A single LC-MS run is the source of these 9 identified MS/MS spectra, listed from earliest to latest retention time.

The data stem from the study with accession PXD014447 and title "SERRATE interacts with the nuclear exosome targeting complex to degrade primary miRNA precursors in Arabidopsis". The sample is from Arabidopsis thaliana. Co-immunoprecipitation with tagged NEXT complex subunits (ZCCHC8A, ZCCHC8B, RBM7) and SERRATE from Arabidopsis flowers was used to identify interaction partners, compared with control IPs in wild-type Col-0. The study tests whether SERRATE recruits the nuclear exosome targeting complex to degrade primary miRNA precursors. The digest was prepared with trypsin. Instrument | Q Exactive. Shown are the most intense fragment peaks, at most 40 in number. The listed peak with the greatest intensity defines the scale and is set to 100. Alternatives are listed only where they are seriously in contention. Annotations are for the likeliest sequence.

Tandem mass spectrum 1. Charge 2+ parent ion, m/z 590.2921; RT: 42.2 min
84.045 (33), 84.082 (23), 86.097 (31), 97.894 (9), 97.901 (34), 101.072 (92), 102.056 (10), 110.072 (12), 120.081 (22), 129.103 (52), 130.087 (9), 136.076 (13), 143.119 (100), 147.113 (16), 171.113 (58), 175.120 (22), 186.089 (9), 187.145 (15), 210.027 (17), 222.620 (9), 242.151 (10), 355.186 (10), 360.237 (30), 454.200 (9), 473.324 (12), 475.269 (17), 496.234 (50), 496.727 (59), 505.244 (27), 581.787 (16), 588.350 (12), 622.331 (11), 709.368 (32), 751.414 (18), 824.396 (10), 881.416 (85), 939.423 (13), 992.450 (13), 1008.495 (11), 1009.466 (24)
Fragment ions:
ion	m/z
immonium Q-NH3	84.045
immonium K-NH3	84.082
immonium L/I	86.097
immonium Q	101.072
immonium F	120.081
y1-H2O+	129.103
y1-NH3+	130.087
a2+	143.119
y1+	147.113
b2+	171.113
int QG	186.089
int LQ	242.151
y6++	355.186
y3+	360.237
b5-NH3+	454.200
y4+	475.269
y9-H2O++	496.234
y9-NH3++	496.727
y9++	505.244
parent-NH3++	581.787
y5+	622.331
y6+	709.368
y7+	824.396
y8+	881.416
y9-NH3+	992.450
y9+	1009.466
Hits:
- GLQGDSFDGRK	0.99
Calculated mass: 1178.5680 Da
Mass error: +1.4 ppm
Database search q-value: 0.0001

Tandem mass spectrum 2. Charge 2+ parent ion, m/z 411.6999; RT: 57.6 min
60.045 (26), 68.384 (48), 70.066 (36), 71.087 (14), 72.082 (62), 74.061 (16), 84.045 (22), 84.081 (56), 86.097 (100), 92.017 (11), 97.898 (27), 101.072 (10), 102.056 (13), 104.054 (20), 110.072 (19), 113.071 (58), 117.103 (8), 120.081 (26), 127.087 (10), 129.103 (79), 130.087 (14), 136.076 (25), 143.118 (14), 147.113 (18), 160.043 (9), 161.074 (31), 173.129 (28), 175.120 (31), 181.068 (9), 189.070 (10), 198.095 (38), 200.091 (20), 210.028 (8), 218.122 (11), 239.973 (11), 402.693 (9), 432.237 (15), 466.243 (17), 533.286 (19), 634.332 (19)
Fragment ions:
ion	m/z
immonium T	74.061
immonium M	104.054
a2+	161.074
y1+	175.120
b2+	189.070
parent-H2O++	402.693
y3+	432.237
y4+	533.286
y5+	634.332
Hits:
- GMTTWAR	0.90
Calculated mass: 821.3854 Da
Mass error: -0.2 ppm
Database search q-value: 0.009

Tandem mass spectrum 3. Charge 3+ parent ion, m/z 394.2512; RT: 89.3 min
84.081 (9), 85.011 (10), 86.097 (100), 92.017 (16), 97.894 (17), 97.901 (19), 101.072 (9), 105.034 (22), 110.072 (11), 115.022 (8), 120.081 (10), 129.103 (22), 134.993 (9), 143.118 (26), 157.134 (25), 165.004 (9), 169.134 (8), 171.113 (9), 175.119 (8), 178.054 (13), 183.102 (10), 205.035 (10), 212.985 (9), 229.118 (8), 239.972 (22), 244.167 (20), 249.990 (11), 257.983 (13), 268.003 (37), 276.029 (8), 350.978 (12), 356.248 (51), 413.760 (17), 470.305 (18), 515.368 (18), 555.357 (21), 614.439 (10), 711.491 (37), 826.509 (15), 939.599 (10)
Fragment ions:
ion	m/z
immonium K-NH3	84.081
immonium L/I	86.097
a2+	101.072
int GI-CO	143.118
int GI	171.113
y1+	175.119
int ID	229.118
y6++	356.248
y7++	413.760
y8++	470.305
y4+	515.368
y10++	555.357
y5+	614.439
y6+	711.491
y7+	826.509
y8+	939.599
Hits:
- AGIIDPVKVIR	0.99
Calculated mass: 1179.7339 Da
Mass error: -1.8 ppm
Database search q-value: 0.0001

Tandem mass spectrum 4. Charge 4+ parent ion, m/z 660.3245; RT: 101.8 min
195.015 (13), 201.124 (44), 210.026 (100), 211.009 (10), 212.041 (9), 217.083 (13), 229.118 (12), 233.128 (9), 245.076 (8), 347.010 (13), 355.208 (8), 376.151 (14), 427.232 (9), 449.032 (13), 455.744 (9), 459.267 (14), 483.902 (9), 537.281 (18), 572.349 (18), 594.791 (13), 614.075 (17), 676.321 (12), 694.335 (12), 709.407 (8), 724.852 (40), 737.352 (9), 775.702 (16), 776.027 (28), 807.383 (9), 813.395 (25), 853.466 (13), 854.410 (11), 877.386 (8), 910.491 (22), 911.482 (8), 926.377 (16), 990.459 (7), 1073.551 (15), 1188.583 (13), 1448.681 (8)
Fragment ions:
ion	m/z
b2+	201.124
int ES	217.083
int ID	229.118
int DE	245.076
y6++	355.208
int PYD	376.151
y8++	427.232
y9++	455.744
y4+	459.267
y10++	537.281
y5+	572.349
y11++	594.791
y12++	676.321
y20+++	694.335
y6+	709.407
y13++	724.852
y21+++	737.352
y22+++	775.702
y23+++	813.395
y8+	853.466
y16++	854.410
y9+	910.491
y10+	1073.551
y11+	1188.583
y13+	1448.681
Hits:
- SLIDESTGKSATPYDYGSGHLNLGR	0.99
Calculated mass: 2637.2671 Da
Mass error: +0.7 ppm
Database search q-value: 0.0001

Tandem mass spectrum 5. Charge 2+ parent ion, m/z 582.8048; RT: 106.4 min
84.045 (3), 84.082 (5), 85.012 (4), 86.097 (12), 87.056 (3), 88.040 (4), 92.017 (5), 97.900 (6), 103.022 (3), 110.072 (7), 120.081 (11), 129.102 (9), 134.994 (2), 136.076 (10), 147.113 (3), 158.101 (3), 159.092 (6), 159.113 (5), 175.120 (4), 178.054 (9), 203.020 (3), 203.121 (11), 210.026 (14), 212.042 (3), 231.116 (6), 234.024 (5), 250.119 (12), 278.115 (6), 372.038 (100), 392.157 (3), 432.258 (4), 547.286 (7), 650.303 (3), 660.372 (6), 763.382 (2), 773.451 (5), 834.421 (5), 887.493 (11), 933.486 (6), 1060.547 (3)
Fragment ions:
ion	m/z
immonium L/I	86.097
a1+	87.056
immonium D	88.040
immonium Y	136.076
y1+	175.120
a2+	250.119
b2+	278.115
b3+	392.157
y4+	432.258
y5+	547.286
y6+	660.372
y7+	773.451
y8+	887.493
Hits:
- NYNLLDAVSR	0.99
Calculated mass: 1163.5935 Da
Mass error: +1.3 ppm
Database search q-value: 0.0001

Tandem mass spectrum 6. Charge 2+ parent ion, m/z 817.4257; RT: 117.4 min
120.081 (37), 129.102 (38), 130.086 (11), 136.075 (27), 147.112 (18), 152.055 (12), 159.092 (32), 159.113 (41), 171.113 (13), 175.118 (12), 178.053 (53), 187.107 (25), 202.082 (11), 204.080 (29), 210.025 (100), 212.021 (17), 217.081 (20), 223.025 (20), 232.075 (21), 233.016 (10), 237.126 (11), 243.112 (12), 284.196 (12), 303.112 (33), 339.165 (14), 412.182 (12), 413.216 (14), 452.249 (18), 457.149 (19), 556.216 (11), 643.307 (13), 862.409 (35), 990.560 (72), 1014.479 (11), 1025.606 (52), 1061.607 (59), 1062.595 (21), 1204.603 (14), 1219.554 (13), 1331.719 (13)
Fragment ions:
ion	m/z
immonium F	120.081
y1-H2O+	129.102
y1-NH3+	130.086
y1+	147.112
a2+	204.080
b2+	232.075
b3+	303.112
y4+	452.249
b5-NH3+	457.149
b6-NH3+	556.216
y9+	990.560
y10+	1061.607
y13+	1331.719
Hits:
- C[Carbamidomethyl]AAGNVAPSQLLSFAK	0.90
Calculated mass: 1632.8294 Da
Mass error: +4.6 ppm
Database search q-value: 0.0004

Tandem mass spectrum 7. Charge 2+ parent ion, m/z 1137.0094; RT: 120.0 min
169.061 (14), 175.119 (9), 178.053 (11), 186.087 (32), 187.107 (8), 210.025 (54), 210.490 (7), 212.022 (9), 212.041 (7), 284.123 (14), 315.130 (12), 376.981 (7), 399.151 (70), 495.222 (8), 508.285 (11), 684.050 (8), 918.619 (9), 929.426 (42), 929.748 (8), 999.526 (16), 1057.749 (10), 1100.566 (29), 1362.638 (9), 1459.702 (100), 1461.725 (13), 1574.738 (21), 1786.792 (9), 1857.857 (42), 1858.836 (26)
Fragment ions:
ion	m/z
b2-NH3+	169.061
y1+	175.119
b2+	186.087
int PGE	284.123
b3+	315.130
b4-NH3+	399.151
b5-H2O+	495.222
y4+	508.285
y17++	929.426
y9+	999.526
y10+	1100.566
y12+	1362.638
y13+	1459.702
y14+	1574.738
y17+	1857.857
Hits:
- GQETPGEDPMMTGTYAVAYVR	0.99
Calculated mass: 2272.0140 Da
Mass error: -4.3 ppm
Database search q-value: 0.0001

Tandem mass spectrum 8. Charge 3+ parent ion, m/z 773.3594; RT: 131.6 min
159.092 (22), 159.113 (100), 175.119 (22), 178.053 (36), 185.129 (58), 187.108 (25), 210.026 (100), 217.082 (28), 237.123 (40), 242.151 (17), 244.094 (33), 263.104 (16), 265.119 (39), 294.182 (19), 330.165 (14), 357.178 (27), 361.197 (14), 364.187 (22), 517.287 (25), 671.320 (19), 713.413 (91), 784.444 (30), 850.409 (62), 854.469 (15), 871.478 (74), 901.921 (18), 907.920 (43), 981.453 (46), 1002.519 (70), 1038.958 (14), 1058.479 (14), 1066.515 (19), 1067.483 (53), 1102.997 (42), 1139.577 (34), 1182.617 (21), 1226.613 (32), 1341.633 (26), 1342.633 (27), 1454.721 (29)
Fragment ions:
ion	m/z
immonium W	159.092
y1+	175.119
b2+	185.129
b3+	242.151
int AGD	244.094
int DF	263.104
b4+	357.178
y2+	361.197
y4+	517.287
y12++	671.320
y6+	713.413
y7+	784.444
y16++	850.409
y8+	871.478
y17++	907.920
y18++	981.453
y9+	1002.519
y19++	1038.958
y20-H2O++	1058.479
y20++	1067.483
y21++	1102.997
y10+	1139.577
y11+	1226.613
y12+	1341.633
y12+ isotope	1342.633
y13+	1454.721
Hits:
- IAGDFDGGMLDSHMSAPVGVWR	0.99
Calculated mass: 2317.0620 Da
Mass error: -2.4 ppm
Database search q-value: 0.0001

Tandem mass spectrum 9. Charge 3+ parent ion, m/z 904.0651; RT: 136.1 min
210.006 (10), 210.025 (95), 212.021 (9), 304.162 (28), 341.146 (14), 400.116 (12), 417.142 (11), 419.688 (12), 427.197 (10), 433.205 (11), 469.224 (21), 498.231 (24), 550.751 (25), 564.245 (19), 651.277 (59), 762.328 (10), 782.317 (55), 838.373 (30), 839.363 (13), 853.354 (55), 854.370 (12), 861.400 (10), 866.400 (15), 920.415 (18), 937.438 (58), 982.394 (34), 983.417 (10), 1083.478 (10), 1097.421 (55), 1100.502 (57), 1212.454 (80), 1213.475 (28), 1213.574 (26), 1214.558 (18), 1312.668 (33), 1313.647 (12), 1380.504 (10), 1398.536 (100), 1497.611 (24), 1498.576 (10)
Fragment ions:
ion	m/z
y2+	304.162
int PNE	341.146
int WDD	417.142
int PSNQ	427.197
y3+	433.205
b5+	498.231
y4+	564.245
y5+	651.277
y6+	782.317
b8+	838.373
y7+	853.354
b9-NH3+	920.415
b9+	937.438
y8+	982.394
b10-NH3+	1083.478
y9+	1097.421
b10+	1100.502
y10+	1212.454
b11+	1213.574
b12+	1312.668
y11+	1398.536
y12+	1497.611
Hits:
- APSNQPNEVYLVWDDEAMSMEER	0.99
Calculated mass: 2709.1687 Da
Mass error: +1.8 ppm
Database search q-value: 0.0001